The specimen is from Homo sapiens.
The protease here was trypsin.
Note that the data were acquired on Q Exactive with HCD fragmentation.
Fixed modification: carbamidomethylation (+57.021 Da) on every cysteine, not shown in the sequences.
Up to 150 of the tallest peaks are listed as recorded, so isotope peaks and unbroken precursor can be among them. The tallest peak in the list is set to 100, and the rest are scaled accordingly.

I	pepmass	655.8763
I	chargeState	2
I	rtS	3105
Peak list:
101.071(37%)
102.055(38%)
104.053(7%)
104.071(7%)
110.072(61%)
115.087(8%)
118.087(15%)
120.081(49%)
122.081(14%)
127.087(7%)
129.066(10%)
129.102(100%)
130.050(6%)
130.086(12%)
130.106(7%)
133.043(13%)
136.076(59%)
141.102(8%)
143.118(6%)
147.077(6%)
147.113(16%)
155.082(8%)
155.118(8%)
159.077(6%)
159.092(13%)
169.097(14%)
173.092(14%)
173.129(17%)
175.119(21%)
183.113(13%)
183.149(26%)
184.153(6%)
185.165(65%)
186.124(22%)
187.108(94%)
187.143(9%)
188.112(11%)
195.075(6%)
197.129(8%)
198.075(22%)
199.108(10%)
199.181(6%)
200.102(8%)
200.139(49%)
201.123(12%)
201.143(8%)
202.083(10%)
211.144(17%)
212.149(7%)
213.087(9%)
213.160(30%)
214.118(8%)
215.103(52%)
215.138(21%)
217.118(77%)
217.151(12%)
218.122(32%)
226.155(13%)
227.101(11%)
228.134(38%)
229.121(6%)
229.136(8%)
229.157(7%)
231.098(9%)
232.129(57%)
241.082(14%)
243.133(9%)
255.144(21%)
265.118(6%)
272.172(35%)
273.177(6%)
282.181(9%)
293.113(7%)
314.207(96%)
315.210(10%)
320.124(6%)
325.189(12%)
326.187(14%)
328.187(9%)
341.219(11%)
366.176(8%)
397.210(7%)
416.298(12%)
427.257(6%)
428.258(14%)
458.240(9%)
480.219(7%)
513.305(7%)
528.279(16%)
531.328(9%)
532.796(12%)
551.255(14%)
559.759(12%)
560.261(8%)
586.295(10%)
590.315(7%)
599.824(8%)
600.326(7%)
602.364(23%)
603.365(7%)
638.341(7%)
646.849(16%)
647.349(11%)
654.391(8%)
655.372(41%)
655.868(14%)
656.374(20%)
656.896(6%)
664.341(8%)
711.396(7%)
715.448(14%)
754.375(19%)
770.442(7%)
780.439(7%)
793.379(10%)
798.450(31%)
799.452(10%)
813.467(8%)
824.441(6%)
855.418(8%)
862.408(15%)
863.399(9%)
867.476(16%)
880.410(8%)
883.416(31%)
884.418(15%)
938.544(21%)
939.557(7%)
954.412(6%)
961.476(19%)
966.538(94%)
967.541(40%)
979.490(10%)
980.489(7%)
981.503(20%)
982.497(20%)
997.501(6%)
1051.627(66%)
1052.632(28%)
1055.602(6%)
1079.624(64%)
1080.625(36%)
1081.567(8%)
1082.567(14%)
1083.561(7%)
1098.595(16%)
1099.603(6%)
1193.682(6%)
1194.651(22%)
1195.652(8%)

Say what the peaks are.
- y1, 118.087
- y2, 232.129
- y5, 513.305
- y8, 813.467
- y11, 1098.595
- b2, 213.160
- b3, 328.187
- b8, 798.450
- b10, 966.538
- b11, 1079.624
- y2-18, 214.118
- y2-17, 215.103
- y11-17, 1081.567
- y12-17, 1194.651
- b8-18, 780.439
- a2, 185.165
- a10, 938.544
- a11, 1051.627
- internal PAI, 282.181
- b8 13C, 799.452
- b10 13C, 967.541
- a11 13C, 1052.632
- b11 13C, 1080.625
- y11 13C, 1099.603
- y12-17 13C, 1195.652

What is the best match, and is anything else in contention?
VLDAVRGSPAINV
How sure: very high

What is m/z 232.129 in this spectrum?
The ion at m/z 232.129 is y2, corresponding to the last 2 residues (NV), charge 1+.